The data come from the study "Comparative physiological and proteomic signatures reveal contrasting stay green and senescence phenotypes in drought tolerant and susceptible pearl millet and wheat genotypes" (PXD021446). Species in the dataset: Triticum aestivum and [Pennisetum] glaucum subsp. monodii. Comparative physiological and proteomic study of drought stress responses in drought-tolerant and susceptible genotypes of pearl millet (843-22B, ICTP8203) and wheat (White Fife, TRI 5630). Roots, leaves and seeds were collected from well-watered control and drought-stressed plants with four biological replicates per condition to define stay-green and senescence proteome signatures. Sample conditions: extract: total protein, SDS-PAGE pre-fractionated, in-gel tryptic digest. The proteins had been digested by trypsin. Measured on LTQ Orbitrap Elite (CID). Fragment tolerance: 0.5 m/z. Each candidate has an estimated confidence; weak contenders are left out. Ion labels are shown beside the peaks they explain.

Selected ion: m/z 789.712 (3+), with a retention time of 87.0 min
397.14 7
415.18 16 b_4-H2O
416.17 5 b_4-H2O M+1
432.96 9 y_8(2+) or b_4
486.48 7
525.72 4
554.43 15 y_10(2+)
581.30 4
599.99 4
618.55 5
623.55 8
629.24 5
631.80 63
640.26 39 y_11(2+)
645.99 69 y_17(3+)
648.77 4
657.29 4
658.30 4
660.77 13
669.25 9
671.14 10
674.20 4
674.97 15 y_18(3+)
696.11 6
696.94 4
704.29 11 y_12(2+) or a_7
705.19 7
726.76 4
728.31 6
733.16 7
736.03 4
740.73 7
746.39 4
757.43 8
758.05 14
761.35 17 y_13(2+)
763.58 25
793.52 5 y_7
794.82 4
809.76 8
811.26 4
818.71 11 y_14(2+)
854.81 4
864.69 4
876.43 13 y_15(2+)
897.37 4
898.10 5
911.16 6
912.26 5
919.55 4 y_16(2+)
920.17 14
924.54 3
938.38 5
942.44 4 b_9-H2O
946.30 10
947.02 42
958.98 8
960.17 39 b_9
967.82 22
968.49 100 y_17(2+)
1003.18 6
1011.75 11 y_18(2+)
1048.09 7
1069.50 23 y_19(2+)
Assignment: ETDSPSDDLEK[Carbamyl]GWAGLHTIPR 85%
Mods: carbamylation on K11
Chemical formula: C101H155N29O37
Calculated monoisotopic mass: 2366.1139 Da
Cleavages seen: 11 of 20
Precursor neutral mass: 2366.114 Da
Order not fixed by the main ion series: E1-T2, G12-A14, G15-R21